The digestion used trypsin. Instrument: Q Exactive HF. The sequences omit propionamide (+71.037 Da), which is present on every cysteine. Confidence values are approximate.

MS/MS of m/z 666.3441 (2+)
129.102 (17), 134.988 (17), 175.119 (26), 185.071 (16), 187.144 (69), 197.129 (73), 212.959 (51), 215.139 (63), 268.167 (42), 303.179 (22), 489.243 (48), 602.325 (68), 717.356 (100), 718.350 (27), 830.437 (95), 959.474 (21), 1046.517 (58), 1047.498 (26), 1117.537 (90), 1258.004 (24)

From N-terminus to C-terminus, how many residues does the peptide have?
A total of 12 residues.

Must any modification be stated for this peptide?
None.

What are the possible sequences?
LTASELDLGEQR
How sure: 99%

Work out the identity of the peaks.
717.36 = y6; 830.44 = y7; 1117.54 = y10; 197.13 = b2-H2O; 187.14 = a2; 602.33 = y5; 215.14 = b2; 1046.52 = y9; 489.24 = y4; 268.17 = b3-H2O; 175.12 = y1; 303.18 = y2; 959.47 = y8

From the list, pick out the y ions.
y1, y2, y4, y5, y6, y7, y8, y9 and y10.

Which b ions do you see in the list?
b2.

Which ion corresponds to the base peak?
The peak at m/z 717.356 is y6: the last 6 residues (DLGEQR), charge 1+.